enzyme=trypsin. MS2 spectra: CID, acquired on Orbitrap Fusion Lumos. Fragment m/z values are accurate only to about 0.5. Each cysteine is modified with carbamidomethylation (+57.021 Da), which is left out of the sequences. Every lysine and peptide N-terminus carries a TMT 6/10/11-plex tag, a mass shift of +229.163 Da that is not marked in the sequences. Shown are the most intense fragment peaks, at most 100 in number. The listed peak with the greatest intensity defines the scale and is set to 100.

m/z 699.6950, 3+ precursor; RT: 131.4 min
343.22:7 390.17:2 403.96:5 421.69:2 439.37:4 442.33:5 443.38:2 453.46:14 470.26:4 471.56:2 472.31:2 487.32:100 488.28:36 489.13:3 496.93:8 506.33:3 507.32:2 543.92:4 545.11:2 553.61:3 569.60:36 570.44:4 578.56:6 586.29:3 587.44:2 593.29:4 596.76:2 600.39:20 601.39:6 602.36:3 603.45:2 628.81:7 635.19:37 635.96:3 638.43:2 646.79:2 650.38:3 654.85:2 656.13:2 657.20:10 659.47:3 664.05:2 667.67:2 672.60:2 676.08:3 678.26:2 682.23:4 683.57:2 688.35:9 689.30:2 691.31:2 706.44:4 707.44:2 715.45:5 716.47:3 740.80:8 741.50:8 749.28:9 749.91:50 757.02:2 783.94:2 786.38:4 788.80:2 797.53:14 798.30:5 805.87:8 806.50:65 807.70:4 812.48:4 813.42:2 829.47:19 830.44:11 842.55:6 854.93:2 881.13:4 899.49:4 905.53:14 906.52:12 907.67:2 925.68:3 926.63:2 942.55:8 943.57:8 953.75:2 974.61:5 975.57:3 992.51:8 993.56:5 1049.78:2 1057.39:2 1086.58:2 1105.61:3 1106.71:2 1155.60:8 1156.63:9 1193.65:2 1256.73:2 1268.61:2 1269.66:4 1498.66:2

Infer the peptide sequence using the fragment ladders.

A neutral mass of 2096.063 Da follows from the precursor at m/z 699.6950 with charge 3+.

For the y series, read from the C-terminus and start from water plus a proton (19.018):
y? 390.17: +371.15 = a gap, not read here
y? 487.32: +97.15 = P
y? 600.39: +113.07 = L/I
y? 715.45: +115.06 = D
y? 829.47: +114.02 = N
y? 942.55: +113.08 = L/I
y? 1105.61: +163.06 = Y
Interval from the last y ion to the full peptide (MH+): 991.46 = a gap, not read here

b ladder, read from the N-terminal end, beginning with a proton (1.007):
b1 343.22: +342.21 = L/I with the terminal +229.16
b2 442.33: +99.11 = V
b4 659.47: +217.14 = tentatively C(+57.02) + G, order unknown
b5 806.50: +147.03 = tentatively F, or M(+15.99)
b6 905.53: +99.03 = V
b7 992.51: +86.98 = S
b8 1155.60: +163.09 = Y
b9 1268.61: +113.01 = L/I

Combined: LV[gap 217.14][gap 147.03]VSYLNDLP[gap 371.15]. These steps give only the mass of each gap. Mass does not tell L from I, so L stands for either.

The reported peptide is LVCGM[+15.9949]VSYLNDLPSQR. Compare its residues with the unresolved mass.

C[+57.0215]G accounts for the 217.14 gap (calc. 217.052).
M[+15.9949] accounts for the 147.03 gap (calc. 147.035).
SQR accounts for the 371.15 gap (calc. 371.192).
Calculated mass 2096.060 Da; observed 2096.063 Da.

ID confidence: 99%
Labelled peaks:
y4 487.32
b5 806.50
b9^2 635.19
b8-H2O^2 569.60
y4 isotope 488.28
y5 600.39
y7 829.47
b6^2 453.46
b6 905.53
y7 isotope 830.44
b11^2 749.28
b7 992.51
b7^2 496.93
b8 1155.60
y8 942.55
b1 343.22
y5 isotope 601.39
y6 715.45
b7 isotope 993.56
b7-H2O 974.61
b2 442.33
y4-NH3 470.26
y7-NH3 812.48
b5 isotope 807.70
y6 isotope 716.47
b7-H2O isotope 975.57
b4 659.47
y9 1105.61
b9 1268.61
y7-NH3 isotope 813.42
y3 390.17
y9 isotope 1106.71
b2 isotope 443.38